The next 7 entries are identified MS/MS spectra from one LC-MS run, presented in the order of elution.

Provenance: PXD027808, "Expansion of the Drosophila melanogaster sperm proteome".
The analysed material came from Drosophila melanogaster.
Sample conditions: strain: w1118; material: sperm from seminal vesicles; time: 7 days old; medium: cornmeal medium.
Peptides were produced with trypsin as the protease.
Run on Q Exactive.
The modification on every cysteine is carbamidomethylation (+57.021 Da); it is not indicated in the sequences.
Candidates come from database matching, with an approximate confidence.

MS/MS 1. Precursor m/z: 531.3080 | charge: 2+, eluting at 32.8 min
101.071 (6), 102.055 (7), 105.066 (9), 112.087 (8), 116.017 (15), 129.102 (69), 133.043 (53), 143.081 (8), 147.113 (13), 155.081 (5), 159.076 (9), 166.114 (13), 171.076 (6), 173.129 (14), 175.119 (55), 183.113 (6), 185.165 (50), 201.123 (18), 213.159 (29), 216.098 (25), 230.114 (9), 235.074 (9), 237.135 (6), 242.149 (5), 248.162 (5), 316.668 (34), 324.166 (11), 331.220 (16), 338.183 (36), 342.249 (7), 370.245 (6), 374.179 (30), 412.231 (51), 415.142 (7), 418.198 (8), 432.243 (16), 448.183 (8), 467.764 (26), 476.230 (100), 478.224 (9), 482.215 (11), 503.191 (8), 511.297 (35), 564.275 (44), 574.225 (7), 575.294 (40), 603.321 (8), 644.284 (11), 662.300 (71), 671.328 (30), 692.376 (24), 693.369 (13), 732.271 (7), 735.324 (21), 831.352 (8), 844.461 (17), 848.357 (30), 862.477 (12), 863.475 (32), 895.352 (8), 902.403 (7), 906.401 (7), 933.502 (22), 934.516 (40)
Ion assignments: {"y1+": 175.119, "y2+": 338.183, "y4+": 564.275, "y5+": 692.376, "y7+": 862.477, "b4+": 370.245, "y7-H2O+": 844.461, "b2-NH3+": 183.113, "a4+": 342.249, "E immonium": 102.055, "R-NH3 immonium": 112.087}
Putative IDs:
#1 KAGIKPEYR (0.99)
Precursor error: -1.4 ppm | Share of listed intensity explained: 17% | Bonds covered: 5 of 8 | From protein: MIP05510p (CG12973, Q9VP43) | Observed mass: 1060.601 Da

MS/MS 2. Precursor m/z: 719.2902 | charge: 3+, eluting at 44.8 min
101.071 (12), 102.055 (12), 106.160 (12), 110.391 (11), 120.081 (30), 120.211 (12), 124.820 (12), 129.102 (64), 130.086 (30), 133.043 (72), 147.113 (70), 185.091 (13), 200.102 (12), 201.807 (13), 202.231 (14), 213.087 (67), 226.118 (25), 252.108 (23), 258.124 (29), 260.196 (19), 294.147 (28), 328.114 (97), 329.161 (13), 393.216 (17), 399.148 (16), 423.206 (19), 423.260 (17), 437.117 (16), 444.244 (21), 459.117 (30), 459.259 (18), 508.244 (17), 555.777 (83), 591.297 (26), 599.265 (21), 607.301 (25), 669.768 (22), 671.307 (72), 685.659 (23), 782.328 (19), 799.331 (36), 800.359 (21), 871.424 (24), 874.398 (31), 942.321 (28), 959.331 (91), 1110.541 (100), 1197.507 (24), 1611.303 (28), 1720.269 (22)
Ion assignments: {"y1+": 147.113, "y2+": 294.147, "y3+": 393.216, "y4+": 508.244, "y5+": 671.307, "y10+": 1197.507, "b3+": 423.206, "y1-H2O+": 129.102, "y1-NH3+": 130.086, "y4-CH4SO+": 444.244, "b7-NH3+": 942.321, "internal-PDD": 328.114, "internal-PDDA": 399.148, "internal-M[Oxidation]CE": 437.117, "Q immonium": 101.071, "E immonium": 102.055, "F immonium": 120.081, "C(cam) immonium": 133.043}
Putative IDs:
#1 KFM[Oxidation]CESCPDDAQYDVM[Oxidation]K (0.90)
Precursor error: +5.6 ppm | Share of listed intensity explained: 41% | Bonds covered: 7 of 16 | From protein: arginine kinase (Argk3, Q9VF23) | Observed mass: 2154.849 Da

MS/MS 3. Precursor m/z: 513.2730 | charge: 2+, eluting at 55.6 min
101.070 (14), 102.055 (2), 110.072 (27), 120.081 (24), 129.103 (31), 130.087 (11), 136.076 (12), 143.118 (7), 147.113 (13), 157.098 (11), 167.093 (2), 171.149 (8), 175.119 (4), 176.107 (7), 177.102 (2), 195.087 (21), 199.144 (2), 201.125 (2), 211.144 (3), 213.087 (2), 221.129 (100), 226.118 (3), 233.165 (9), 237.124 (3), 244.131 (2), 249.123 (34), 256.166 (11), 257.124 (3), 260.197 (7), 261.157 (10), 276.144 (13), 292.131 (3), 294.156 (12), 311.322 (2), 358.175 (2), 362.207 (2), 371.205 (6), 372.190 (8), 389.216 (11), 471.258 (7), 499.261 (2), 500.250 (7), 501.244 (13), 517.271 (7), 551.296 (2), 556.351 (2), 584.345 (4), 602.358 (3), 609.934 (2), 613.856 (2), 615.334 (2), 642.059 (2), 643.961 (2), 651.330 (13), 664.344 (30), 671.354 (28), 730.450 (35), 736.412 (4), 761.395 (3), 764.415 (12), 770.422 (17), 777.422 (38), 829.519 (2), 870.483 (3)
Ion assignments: {"y1+": 147.113, "y2+": 261.157, "y3+": 389.216, "y4+": 517.271, "y5+": 664.344, "y6+": 777.422, "b2+": 249.123, "b3+": 362.207, "y1-H2O+": 129.103, "y1-NH3+": 130.087, "y2-NH3+": 244.131, "y3-H2O+": 371.205, "y3-NH3+": 372.190, "y4-H2O+": 499.261, "y4-NH3+": 500.250, "a2+": 221.129, "internal-QQ": 257.124, "Q immonium": 101.070, "F immonium": 120.081}
Putative IDs:
#1 TFLFQQNK (0.99)
Precursor error: -2.7 ppm | Share of listed intensity explained: 51% | Bonds covered: 6 of 7 | From protein: Coiled-coil domain-containing protein lobo (lobo, Q4V516) | Observed mass: 1024.531 Da

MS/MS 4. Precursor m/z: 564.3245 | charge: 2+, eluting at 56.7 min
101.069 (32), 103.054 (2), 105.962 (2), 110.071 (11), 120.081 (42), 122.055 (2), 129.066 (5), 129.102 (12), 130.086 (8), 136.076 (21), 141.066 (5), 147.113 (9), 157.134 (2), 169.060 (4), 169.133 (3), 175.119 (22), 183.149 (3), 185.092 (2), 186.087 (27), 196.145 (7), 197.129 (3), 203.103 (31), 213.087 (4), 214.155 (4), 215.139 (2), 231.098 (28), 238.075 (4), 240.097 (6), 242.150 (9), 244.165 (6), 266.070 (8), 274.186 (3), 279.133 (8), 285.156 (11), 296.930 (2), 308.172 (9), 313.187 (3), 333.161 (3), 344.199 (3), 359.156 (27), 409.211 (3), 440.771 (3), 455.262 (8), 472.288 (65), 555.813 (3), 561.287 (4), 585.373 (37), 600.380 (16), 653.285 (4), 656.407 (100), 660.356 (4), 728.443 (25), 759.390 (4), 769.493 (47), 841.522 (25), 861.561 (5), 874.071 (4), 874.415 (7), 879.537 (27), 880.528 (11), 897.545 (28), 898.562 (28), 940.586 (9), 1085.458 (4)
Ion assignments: {"y1+": 175.119, "y2+": 274.186, "y4+": 472.288, "y5+": 585.373, "y6+": 656.407, "y7+": 769.493, "y8+": 897.545, "b2+": 231.098, "b3+": 359.156, "y4-NH3+": 455.262, "y8-H2O+": 879.537, "y8-NH3+": 880.528, "y8-NH3++": 440.771, "b2-H2O+": 213.087, "a2+": 203.103, "p-NH3++": 555.813, "internal-QL-CO": 214.155, "internal-QL": 242.150, "internal-QLA": 313.187, "Q immonium": 101.069}
Putative IDs:
#1 TEQLALPTVR (0.99)
Precursor error: -0.2 ppm | Share of listed intensity explained: 57% | Bonds covered: 7 of 9 | From protein: CG6332 protein (Theg, Q9VD59) | Observed mass: 1126.634 Da

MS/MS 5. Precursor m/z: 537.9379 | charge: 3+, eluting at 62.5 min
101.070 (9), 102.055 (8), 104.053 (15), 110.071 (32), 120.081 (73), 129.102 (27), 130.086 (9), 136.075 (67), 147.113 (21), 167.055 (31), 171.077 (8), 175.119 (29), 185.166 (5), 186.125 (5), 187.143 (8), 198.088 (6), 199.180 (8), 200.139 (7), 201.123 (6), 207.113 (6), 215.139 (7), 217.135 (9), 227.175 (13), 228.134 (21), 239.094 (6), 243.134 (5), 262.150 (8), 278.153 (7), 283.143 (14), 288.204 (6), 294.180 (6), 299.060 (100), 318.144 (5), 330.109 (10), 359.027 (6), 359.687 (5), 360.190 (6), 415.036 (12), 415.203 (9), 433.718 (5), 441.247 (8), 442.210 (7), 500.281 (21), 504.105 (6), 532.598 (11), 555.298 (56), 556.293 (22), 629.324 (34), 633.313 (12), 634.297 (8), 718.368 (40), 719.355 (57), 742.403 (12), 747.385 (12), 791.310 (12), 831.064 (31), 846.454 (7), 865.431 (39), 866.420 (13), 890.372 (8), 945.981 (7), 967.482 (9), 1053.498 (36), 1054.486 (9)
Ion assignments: {"y1+": 175.119, "y2+": 262.150, "y5+": 555.298, "y5++": 278.153, "y6+": 718.368, "y6++": 359.687, "y7+": 865.431, "y9+": 1053.498, "b7+": 747.385, "b13++": 719.355, "b2-H2O+": 198.088, "b3-NH3+": 330.109, "b4-H2O+": 442.210, "a1+": 101.070, "M immonium": 104.053, "H immonium": 110.071, "F immonium": 120.081, "Y immonium": 136.075}
Putative IDs:
#1 QSMIVSTFYGHVSR (0.90)
Precursor error: +2.7 ppm | Share of listed intensity explained: 46% | Bonds covered: 6 of 13 | Observed mass: 1610.792 Da

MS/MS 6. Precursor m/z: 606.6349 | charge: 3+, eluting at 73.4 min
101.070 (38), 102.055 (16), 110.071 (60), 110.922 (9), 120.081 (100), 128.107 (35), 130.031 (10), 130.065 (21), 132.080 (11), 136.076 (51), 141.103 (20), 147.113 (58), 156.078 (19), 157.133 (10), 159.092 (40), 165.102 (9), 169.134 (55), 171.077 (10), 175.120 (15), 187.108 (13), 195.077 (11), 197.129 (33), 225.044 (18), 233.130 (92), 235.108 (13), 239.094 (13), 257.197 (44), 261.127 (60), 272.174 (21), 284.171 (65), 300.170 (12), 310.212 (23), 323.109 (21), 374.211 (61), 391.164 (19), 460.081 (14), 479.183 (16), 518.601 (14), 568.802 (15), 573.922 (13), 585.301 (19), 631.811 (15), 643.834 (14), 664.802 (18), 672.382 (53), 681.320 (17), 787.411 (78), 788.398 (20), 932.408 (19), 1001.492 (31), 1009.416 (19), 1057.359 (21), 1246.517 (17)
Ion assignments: {"y1+": 147.113, "y2+": 284.171, "y5+": 672.382, "y6+": 787.411, "b2+": 261.127, "b3+": 374.211, "b7+": 932.408, "b2-CH4SO+": 197.129, "b3-CH4SO+": 310.212, "a2+": 233.130, "p-CH4SO+++": 585.301, "internal-LW-CO": 272.174, "internal-LW": 300.170, "internal-DFQ": 391.164, "Q immonium": 101.070, "E immonium": 102.055, "H immonium": 110.071, "F immonium": 120.081, "W immonium": 159.092}
Putative IDs:
#1 M[Oxidation]LLWEQDVDFQIHK (0.99)
Precursor error: +0.6 ppm | Share of listed intensity explained: 57% | Bonds covered: 7 of 13 | From protein: GH18077p (Dmel\CG6614, Q9VKG0) | Observed mass: 1816.883 Da

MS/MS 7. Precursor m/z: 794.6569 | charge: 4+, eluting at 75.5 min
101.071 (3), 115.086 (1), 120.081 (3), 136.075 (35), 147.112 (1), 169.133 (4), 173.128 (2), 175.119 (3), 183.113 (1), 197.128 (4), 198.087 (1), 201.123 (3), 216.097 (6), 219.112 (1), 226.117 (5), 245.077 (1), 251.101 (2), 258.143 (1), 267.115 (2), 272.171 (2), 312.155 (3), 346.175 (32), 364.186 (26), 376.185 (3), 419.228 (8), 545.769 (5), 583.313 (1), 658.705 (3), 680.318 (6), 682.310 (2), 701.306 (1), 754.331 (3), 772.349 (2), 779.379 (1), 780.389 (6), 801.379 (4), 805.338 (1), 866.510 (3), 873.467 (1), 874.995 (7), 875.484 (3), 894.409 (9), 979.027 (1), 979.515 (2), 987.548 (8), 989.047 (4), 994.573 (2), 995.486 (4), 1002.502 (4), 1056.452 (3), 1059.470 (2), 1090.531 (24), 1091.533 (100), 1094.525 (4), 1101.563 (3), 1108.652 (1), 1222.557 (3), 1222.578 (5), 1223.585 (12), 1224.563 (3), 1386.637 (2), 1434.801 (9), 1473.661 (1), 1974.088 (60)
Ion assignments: {"y1+": 175.119, "y7+": 866.510, "y8+": 994.573, "y12+": 1434.801, "y15++": 874.995, "y17+": 1974.088, "y17++": 987.548, "y17+++": 658.705, "b6+": 701.306, "b7+": 772.349, "y17-NH3++": 979.027, "b7-H2O+": 754.331, "b10-H2O+": 1056.452, "a1+": 101.071}
Putative IDs:
#1 QLDEQSASQSQPQSQVAQQIQSHLQLLR (0.90)
Precursor error: -1.0 ppm | Share of listed intensity explained: 23% | Bonds covered: 8 of 27 | From protein: Accessory gland protein Acp36DE (Acp36DE, Q9V3R1) | Observed mass: 3174.598 Da